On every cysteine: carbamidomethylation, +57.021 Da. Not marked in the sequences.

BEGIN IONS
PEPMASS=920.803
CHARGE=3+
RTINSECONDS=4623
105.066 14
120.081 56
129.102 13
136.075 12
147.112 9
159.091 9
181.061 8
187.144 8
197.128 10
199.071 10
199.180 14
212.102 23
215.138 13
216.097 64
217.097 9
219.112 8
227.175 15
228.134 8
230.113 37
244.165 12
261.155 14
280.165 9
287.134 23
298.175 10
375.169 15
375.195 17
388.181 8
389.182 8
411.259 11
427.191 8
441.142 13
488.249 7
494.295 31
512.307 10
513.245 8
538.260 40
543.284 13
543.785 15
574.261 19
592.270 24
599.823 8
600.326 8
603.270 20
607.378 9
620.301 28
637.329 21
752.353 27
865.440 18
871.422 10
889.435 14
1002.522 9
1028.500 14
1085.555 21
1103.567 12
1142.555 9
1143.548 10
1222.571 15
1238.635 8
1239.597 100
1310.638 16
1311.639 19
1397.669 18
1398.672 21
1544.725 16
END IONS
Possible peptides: {"SQATGFPSLITIFSAPNYLDVYNNK": "very high, 99%"}
Mods: none
Formula: C127H190N30O39
Theoretical neutral mass: 2759.3806 Da
Intensity explained: 79%
Bonds covered: 19 of 24
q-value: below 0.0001
Measured neutral mass: 2759.387 Da
Order taken from the database: S1-Q2, G5-F6, P7-L9, P16-N17
Peak annotations: 1239.597 (y10) | 216.097 (b2) | 120.081 (immonium F) | 538.260 (y4) | 230.113 (int ATG) | 620.301 (y10²⁺) | 752.353 (y6) | 592.270 (b6) | 287.134 (b3) | 212.102 (int PN) | 637.329 (y5) | 1398.672 (y12 iso1) | 1085.555 (b11-H2O) | 1311.639 (y11 iso1) | 574.261 (b6-H2O) | 865.440 (y7) | 1397.669 (y12) | 375.195 (y3) | 1544.725 (y13) | 1310.638 (y11) | 1222.571 (y10-NH3) | 227.175 (int LI) | 889.435 (b9) | 1028.500 (y8) | 261.155 (y2) | 199.180 (int LI-CO) | 215.138 (int IT) | 129.102 (y1-H2O) | 136.075 (immonium Y) | 1103.567 (b11) | 411.259 (int PSLI) | 298.175 (int PSL) | 197.128 (int IT-H2O) | 871.422 (b9-H2O) | 512.307 (int PSLIT) | 199.071 (b2-NH3) | 147.112 (y1) | 1002.522 (b10) | 280.165 (int PSL-H2O) | 187.144 (int IT-CO) | 427.191 (b5-H2O) | 389.182 (int GFPS) | 388.181 (b4) | 488.249 (int PNYL)

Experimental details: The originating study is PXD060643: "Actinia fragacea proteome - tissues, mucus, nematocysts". The biological source of the sample is Actinia fragacea. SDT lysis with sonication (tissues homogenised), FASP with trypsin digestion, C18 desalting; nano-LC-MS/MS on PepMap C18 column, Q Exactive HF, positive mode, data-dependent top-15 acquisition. Sample details: material: nematocysts; extract: SDT buffer protein extract, trypsin digest. Protease for the digest: trypsin. The peptides were measured on Q Exactive HF.